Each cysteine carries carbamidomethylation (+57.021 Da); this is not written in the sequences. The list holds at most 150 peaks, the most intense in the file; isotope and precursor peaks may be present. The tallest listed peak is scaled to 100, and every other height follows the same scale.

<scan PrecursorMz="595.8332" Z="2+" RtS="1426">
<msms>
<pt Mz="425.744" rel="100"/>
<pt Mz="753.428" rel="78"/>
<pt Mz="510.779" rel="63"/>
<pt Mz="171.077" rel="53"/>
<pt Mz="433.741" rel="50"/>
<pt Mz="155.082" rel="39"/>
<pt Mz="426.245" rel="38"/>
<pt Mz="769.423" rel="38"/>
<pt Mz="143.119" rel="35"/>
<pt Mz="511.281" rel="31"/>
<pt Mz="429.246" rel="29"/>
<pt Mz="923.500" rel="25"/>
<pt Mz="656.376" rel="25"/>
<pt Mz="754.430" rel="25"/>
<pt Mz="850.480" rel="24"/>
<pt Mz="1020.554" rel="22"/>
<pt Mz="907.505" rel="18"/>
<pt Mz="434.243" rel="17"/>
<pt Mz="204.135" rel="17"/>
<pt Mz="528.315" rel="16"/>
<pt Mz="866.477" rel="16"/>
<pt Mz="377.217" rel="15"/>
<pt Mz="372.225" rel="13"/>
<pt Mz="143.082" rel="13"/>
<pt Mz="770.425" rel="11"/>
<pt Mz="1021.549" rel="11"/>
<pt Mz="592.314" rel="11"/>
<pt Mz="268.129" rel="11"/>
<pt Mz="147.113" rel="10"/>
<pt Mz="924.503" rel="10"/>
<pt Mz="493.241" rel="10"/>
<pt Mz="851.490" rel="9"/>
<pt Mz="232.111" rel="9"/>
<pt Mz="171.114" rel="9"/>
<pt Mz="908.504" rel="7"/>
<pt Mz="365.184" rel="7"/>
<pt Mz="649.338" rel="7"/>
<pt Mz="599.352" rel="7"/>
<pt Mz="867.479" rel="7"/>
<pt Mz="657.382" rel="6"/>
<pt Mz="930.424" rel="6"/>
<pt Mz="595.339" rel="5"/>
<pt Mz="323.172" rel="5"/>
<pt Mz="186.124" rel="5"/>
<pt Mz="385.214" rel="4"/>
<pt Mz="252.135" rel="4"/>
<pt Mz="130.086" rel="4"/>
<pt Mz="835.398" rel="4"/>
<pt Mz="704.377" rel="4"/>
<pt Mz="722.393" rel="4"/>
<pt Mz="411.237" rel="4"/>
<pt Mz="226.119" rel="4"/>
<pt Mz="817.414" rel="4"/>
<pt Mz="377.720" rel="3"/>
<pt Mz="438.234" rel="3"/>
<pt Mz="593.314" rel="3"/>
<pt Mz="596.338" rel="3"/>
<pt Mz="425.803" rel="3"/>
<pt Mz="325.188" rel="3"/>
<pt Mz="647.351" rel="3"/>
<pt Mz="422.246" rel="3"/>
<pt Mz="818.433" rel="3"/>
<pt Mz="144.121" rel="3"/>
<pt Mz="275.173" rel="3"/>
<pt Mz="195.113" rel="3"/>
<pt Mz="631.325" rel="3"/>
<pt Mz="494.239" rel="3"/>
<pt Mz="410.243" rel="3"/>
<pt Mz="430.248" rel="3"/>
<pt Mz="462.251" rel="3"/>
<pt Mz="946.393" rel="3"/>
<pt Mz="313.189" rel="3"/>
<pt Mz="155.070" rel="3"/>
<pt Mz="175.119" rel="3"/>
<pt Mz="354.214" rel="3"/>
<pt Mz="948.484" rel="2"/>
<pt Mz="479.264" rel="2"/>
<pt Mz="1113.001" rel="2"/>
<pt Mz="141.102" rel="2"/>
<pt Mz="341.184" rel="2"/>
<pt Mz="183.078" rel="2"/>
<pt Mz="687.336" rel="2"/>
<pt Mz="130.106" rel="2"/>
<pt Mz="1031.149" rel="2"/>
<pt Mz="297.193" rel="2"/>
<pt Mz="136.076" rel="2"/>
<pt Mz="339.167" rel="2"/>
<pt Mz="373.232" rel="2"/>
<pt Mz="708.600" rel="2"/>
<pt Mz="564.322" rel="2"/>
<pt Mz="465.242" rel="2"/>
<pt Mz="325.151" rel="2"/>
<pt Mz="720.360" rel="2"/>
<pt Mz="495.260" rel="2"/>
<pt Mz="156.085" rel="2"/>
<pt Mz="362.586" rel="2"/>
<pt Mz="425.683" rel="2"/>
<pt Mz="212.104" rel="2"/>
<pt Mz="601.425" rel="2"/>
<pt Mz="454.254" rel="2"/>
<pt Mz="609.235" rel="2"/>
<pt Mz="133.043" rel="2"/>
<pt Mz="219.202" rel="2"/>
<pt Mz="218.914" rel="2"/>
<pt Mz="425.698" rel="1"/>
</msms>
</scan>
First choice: GLP[+15.9949]GPPGAVGPAGK
Posterior probability: 0.70
Next best: another sequence or form (0.30)
Neutral mass: 1189.652 Da
Marked peaks: 130.086 (y1-NH3); 143.082 (internal P[+15.9949]G-CO); 143.119 (a2); 144.121 (a2 13C); 147.113 (y1); 155.082 (internal GP); 156.085 (internal GP 13C); 171.077 (internal P[+15.9949]G); 171.114 (b2); 186.124 (y2-H2O); 195.113 (internal PP); 204.135 (y2); 226.119 (internal PGA); 252.135 (internal GPP); 268.129 (internal P[+15.9949]GP); 275.173 (y3); 313.189 (a4); 323.172 (b4-H2O); 325.188 (internal PGAV); 341.184 (b4); 354.214 (y4-H2O); 365.184 (internal P[+15.9949]GPP); 372.225 (y4); 373.232 (y4 13C); 377.217 (y9(2+)); 377.720 (y9(2+) 13C); 410.243 (a5); 425.744 (y10(2+)); 426.245 (y10(2+) 13C); 429.246 (y5); 430.248 (y5 13C); 438.234 (b5); 454.254 (y11(2+)); 479.264 (internal PPGAVG); 493.241 (internal P[+15.9949]GPPGA); 510.779 (y12(2+)); 511.281 (y12(2+) 13C); 528.315 (y6); 592.314 (b7); 593.314 (b7 13C); 599.352 (y7); 656.376 (y8); 657.382 (y8 13C); 753.428 (y9); 754.430 (y9 13C); 850.480 (y10); 851.490 (y10 13C); 907.505 (y11); 908.504 (y11 13C); 1020.554 (y12); 1021.549 (y12 13C)

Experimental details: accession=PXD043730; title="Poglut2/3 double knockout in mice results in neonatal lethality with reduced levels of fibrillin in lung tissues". Sample origin: Mus musculus. Digestion enzyme: trypsin. The mass spectrometer used was Q Exactive, with HCD as the fragmentation method.